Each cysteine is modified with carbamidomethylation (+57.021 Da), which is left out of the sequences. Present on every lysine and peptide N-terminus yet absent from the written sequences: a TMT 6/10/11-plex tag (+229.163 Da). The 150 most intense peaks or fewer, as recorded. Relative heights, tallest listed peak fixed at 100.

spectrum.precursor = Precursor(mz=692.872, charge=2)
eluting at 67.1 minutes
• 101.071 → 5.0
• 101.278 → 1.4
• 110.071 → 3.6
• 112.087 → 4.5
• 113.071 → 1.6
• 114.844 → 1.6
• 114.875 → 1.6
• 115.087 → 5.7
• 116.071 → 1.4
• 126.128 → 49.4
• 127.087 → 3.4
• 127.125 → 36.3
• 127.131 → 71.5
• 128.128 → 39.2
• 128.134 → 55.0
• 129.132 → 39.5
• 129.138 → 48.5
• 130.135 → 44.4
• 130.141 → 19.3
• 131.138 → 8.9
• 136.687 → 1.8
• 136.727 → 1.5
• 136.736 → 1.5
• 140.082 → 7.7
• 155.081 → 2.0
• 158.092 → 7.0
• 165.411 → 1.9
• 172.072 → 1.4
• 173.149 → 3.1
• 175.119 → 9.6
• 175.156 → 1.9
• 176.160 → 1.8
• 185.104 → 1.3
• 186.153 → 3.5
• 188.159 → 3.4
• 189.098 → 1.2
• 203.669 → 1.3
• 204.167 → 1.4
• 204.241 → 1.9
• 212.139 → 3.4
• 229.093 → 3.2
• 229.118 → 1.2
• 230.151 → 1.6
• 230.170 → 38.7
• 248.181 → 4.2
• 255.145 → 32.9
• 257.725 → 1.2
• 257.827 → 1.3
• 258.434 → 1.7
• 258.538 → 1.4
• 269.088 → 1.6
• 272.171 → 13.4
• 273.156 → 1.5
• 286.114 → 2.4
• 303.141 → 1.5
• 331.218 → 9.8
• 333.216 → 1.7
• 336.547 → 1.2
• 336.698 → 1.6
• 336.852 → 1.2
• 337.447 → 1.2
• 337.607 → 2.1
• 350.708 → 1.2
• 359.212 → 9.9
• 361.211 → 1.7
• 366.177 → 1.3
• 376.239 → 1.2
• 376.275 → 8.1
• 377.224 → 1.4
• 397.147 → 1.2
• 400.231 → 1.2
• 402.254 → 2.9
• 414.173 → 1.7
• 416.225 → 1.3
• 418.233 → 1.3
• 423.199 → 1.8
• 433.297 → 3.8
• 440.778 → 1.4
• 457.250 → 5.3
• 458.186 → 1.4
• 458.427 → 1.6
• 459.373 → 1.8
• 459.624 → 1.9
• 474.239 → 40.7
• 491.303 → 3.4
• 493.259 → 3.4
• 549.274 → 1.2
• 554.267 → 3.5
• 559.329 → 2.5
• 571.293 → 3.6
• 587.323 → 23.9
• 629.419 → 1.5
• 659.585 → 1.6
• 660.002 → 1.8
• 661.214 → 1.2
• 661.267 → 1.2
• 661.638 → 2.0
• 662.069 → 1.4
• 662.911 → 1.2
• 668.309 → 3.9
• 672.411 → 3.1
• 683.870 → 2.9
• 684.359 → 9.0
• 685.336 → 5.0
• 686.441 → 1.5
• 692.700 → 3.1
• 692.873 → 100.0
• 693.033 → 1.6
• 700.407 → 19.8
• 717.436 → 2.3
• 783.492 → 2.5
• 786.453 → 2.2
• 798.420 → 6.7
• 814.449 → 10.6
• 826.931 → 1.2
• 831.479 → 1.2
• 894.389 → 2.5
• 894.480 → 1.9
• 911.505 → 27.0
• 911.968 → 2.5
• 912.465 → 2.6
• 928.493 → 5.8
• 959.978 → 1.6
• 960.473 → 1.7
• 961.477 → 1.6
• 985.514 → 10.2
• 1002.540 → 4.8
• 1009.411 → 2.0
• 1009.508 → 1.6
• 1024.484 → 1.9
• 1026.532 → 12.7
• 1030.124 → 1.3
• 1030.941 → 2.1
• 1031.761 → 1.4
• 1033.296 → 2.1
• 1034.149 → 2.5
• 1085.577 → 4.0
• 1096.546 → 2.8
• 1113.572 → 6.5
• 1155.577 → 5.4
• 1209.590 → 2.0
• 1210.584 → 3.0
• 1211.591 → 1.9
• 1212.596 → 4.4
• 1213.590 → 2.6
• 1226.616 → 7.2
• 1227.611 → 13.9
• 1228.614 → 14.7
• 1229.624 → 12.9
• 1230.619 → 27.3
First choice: EDLLNNGQPR
Conf.: 0.99
Calculated monoisotopic mass: 1383.7309 Da; Explained intensity: 76%; Bond coverage: 9 of 9; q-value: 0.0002; Residues the ladder does not order: none
Ion assignments: precursor++ 692.873, reporter 127.131, reporter 128.134, reporter 126.128, reporter 129.138, reporter 130.135, b2 474.239, reporter 129.132, reporter 128.128, cleaved tag 230.170, reporter 127.125, y2-NH3 255.145, y8 911.505, b3 587.323, b4 700.407, reporter 130.141, y2 272.171, y9 1026.532, b5 814.449, b7 985.514, b1 359.212, a1 331.218, y1 175.119, precursor-NH3++ 684.359, reporter 131.138, y1-NH3 158.092, y7 798.420, b8 1113.572, b6 928.493, y4 457.250, y6 685.336, imm. Q 101.071, imm. R-NH3 112.087, a8 1085.577, y6-NH3 668.309, y5 571.293, y5-NH3 554.267, int(NN) 229.093, a4 672.411, precursor-H2O++ 683.870, b8-NH3 1096.546, a3 559.329, int(NNG) 286.114, a5 786.453, y8-NH3 894.480, int(NNGQ) 414.173, y9-NH3 1009.508, int(NG) 172.072, int(DL) 229.118, y3 400.231

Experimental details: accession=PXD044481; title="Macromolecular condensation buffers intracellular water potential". The specimen is from Mus musculus. Experimental condition: material: primary lung fibroblasts; tmt channels: control, hypoosmotic, hyperosmotic, low temperature, high temperature (duplicates) mixed in one run. enzyme=trypsin. Acquisition: HCD on Q Exactive.